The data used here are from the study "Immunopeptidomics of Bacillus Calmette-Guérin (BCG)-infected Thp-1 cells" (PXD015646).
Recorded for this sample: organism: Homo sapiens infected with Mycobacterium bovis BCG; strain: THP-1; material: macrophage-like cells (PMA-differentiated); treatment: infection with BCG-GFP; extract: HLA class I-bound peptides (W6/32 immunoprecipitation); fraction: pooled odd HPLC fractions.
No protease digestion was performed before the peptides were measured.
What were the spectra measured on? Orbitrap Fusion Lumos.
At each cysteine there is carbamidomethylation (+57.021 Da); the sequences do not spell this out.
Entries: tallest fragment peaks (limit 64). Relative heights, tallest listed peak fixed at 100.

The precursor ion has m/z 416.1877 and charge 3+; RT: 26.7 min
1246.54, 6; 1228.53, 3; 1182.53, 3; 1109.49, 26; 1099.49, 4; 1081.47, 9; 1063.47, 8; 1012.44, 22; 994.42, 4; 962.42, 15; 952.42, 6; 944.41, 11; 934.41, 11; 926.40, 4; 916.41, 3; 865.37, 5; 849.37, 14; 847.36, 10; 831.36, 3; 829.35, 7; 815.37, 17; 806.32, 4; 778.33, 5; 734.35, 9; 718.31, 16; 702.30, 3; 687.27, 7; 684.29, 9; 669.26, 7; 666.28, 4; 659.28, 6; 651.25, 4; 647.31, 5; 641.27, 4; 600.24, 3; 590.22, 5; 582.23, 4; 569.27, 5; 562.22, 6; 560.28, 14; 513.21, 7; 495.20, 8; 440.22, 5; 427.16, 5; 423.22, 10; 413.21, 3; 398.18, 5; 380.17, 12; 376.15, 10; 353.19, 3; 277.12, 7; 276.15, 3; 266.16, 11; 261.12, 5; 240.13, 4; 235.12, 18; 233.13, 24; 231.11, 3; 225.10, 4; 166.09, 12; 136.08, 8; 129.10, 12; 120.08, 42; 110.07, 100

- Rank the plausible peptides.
  HPYDSSHKEF
Conf.: 99%

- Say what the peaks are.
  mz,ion
166.09,y1 +F
423.22,y3 +KE
560.28,y4 +H
647.31,y5 +S
734.35,y6 +S
849.37,y7 +D
1012.44,y8 +Y
1109.49,y9 +P
235.12,b2 +HP
398.18,b3 +Y
513.21,b4 +D
600.24,b5 +S
687.27,b6 +S
952.42,b8 +HK
1081.47,b9 +E
277.12,y2-H2O
831.36,y7-H2O
994.42,y8-H2O
380.17,b3-H2O
495.20,b4-H2O
582.23,b5-H2O
669.26,b6-H2O
806.32,b7-H2O
934.41,b8-H2O
659.28,a6
1246.54,precursor
225.10,internal SH
233.13,internal PY-CO
261.12,internal PY
266.16,internal HK
353.19,internal SHK
376.15,internal PYD
427.16,internal DSSH
440.22,internal SSHK
110.07,Imm-H
120.08,Imm-F
136.08,Imm-Y

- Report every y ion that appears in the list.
  y1, y3, y4, y5, y6, y7, y8 and y9.

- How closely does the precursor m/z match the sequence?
  The theoretical value, m/z 416.1878, yields a relative error of -0.1 ppm.

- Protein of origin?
  NFX1-type zinc finger-containing protein 1 (ZNFX1, Q9P2E3, Homo sapiens), residues 1307 to 1316.

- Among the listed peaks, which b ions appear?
  b2, b3, b4, b5, b6, b8 and b9.